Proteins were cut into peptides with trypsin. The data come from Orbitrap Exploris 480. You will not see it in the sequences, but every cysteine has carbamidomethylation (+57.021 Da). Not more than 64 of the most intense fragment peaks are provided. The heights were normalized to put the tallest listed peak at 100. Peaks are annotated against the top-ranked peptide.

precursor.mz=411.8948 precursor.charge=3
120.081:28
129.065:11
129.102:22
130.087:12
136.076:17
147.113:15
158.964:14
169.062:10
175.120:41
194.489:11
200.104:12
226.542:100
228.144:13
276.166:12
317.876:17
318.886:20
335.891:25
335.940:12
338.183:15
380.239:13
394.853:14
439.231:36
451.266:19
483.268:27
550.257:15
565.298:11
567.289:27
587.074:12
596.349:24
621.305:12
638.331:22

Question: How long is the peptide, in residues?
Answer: Its length is 11 residues.

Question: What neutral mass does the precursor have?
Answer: The value is 1232.663 Da, the product of (m/z − 1.00728) and 3.

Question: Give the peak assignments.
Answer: y1 (175.120); y2 (276.166); y3 (439.231); y4 (567.289); y5 (638.331); b2 (228.144); b5 (483.268); b6 (596.349); y4-NH3 (550.257); y5-NH3 (621.305); Imm-Y (136.076)

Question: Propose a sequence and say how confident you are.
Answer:
#1 ARPGTLAQYTR (0.99)

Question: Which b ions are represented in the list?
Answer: b2, b5 and b6.

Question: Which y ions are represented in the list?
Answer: y1, y2, y3, y4 and y5.

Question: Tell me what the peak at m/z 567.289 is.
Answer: The signal at m/z 567.289 corresponds to y4, namely the last 4 residues (QYTR), charge 1+.

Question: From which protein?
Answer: NAD-binding protein (FOMPIDRAFT_144313, S8EYB8, Fomitopsis schrenkii), residues 104 to 114.